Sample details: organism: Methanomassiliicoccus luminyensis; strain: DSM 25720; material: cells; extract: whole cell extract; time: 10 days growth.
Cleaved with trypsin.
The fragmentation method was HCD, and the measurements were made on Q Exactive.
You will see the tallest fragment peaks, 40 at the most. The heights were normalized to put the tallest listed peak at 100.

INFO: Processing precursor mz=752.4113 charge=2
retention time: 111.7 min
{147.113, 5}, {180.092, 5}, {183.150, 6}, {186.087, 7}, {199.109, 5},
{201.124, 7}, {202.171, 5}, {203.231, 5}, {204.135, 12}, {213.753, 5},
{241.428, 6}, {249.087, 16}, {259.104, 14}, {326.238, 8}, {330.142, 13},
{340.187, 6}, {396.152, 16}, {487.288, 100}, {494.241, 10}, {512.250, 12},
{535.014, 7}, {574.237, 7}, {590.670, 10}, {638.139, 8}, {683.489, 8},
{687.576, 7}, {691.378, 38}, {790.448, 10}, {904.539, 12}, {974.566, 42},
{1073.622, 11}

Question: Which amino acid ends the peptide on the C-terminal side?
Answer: K = lysine.

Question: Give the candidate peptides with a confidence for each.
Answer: SGNATVALVGFPSVGK
Posterior probability: 0.99

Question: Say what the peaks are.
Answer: {"y5": 487.288, "y10": 974.566, "y7": 691.378, "b3": 259.104, "b4": 330.142, "b6-H2O": 512.250, "y2": 204.135, "y8": 790.448, "TV internal": 201.124, "NA internal": 186.087, "y1": 147.113}

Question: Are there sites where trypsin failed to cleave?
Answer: There are none.